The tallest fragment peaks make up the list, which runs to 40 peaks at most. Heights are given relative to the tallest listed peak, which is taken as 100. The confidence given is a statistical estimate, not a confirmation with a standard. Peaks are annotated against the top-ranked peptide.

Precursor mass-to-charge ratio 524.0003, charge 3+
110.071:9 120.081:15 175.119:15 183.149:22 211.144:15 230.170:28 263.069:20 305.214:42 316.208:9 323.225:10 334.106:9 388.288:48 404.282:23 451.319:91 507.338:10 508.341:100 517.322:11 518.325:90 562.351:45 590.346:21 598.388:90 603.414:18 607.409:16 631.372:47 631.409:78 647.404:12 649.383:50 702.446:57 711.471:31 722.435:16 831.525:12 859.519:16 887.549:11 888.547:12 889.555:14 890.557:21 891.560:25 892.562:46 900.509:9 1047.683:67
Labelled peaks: 451.319 (y1+ +K(tmtpro)) | 598.388 (y2+ +F) | 711.471 (y3+ +L) | 562.351 (b2+ +K(tmtpro)E) | 649.383 (b3+ +S) | 859.519 (b5+ +PL) | 631.372 (b3-H2O+) | 831.525 (a5+) | 518.325 (parent-NH3+++) | 120.081 (Imm-F) | 305.214 (tag ion)
Best hit: K(tmtpro)ESPLLFK(tmtpro)
Conf.: 85%
Runners-up: other [15%]
Chemical formula: C62[13C]14H126N12[15N]4O18
Calculated mass: 1568.9787 Da
Mass error: +0.2 ppm
Matched intensity: 41%
Bonds covered: 5 of 7

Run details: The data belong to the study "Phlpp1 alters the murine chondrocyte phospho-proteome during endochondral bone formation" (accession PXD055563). The biological material was derived from Mus musculus. Sample conditions: material: chondrocytes; extract: total protein (unenriched); fraction: 01. Proteins were proteolysed with trypsin. MS used: Orbitrap Fusion Lumos.